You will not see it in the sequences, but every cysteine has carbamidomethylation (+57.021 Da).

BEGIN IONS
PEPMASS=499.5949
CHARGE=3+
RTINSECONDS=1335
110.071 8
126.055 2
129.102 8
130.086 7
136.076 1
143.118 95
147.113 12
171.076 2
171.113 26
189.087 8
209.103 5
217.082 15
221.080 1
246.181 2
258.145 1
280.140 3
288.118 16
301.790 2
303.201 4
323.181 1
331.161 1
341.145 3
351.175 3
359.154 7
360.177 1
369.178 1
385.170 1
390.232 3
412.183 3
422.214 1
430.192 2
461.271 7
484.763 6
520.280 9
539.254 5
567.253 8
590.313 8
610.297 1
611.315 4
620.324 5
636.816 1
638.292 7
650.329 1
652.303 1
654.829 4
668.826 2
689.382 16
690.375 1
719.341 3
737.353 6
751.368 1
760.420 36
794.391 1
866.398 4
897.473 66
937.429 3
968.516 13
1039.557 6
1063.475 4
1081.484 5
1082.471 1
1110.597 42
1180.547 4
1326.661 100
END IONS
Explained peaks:
110.071 → imm. H
129.102 → y1-H2O+
130.086 → y1-NH3+
143.118 → a2+
147.113 → y1+
171.113 → b2+
189.087 → int. SE-CO
209.103 → int. AH
217.082 → int. SE
246.181 → y2+
258.145 → b3+
280.140 → int. AAH
288.118 → int. SEA
303.201 → y3+
351.175 → int. AAAH
359.154 → int. SEAA
360.177 → b8-H2O++
369.178 → b8++
390.232 → y4+
461.271 → y5+
484.763 → y10++
520.280 → y11++
590.313 → y6+
611.315 → y13-H2O++
620.324 → y13++
654.829 → y14-H2O++
689.382 → y7+
719.341 → b8-H2O+
737.353 → b8+
760.420 → y8+
897.473 → y9+
968.516 → y10+
1039.557 → y11+
1110.597 → y12+
1326.661 → y14+
Candidate peptides:
1. AVSEAAAHAVEASGVK (0.99)
Modifications: none; Elemental formula: C63H105N19O23; Cleavages seen: 14 of 15; Source protein: tyrosinase (SMACR_01459, A0A8S8ZTB1); Residues: 512-527; Peptide ends: one end was not made by the enzyme; Order taken from the database: A1-V2

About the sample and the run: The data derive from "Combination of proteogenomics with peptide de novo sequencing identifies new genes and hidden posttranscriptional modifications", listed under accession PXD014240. The sample derives from Sordaria macrospora. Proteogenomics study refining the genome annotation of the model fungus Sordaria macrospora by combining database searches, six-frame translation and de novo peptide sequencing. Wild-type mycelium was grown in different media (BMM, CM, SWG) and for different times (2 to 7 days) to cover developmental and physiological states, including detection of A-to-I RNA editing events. Recorded for this sample: strain: R19027 (wild type); genotype: wild type; genome: PRJNA391581; material: mycelium; time: 7 days; medium: BMM liquid medium; method: trypsin digestion, pH 8. The peptides come from proteins digested with trypsin.